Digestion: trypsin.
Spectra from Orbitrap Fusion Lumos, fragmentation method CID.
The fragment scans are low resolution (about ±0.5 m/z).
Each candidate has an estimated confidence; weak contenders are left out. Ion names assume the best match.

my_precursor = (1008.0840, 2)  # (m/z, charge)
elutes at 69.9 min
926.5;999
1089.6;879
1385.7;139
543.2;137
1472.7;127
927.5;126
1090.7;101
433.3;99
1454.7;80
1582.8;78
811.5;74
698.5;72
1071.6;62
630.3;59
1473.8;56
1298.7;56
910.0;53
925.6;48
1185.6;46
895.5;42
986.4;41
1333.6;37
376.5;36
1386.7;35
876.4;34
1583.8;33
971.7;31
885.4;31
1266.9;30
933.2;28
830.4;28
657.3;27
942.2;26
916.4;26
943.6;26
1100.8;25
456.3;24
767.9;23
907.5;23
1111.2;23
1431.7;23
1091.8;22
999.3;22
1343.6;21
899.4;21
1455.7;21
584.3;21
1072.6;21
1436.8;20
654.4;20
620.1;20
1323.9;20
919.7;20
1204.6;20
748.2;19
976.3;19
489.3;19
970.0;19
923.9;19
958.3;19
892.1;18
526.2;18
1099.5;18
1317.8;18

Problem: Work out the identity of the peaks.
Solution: 433.3 y2 +GK(+229.16); 895.5 y6; 1089.6 y8 +PP; 456.3 b2 +(+229.16)-IL; 584.3 b3 +Q; 698.5 b4 +N; 811.5 b5 +L; 926.5 b6 +D; 1582.8 b12; 1071.6 y8-18; 927.5 b6 M+1; 1090.7 y8 M+1; 1583.8 b12 M+1

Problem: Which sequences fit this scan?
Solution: (+229.16)-ILQNLDPPFSIDGK(+229.16) 0.99

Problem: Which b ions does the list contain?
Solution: b2, b3, b4, b5, b6 and b12.

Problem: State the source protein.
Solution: RNA-binding protein 6 (RBM6, P78332), residues 718 to 731.

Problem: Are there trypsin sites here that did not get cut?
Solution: No missed sites.

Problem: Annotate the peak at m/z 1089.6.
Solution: The ion y8 gives the peak at m/z 1089.6; it corresponds to the last 8 residues (PPFSIDGK), charge 1+.